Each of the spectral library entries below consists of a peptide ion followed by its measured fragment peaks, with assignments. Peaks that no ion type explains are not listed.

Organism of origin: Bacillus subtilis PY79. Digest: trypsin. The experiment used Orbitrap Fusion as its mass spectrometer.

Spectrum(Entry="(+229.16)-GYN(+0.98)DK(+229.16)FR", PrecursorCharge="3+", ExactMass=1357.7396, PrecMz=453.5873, msms=[
    (230.171, 100, "tag ion"),
    (680.312, 39, "b4"),
    (1358.753, 39, "p"),
    (565.286, 30, "b3"),
    (679.446, 26, "y3"),
    (175.119, 24, "y1"),
    (794.474, 23, "y4"),
    (1037.570, 19, "b5"),
    (120.081, 17, "imm. F"),
    (136.076, 17, "imm. Y"),
    (1009.576, 9, "a5"),
    (287.192, 9, "b1"),
    (450.256, 9, "b2"),
    (158.093, 7, "y1-NH3")
])
Confidence in the match: 0.99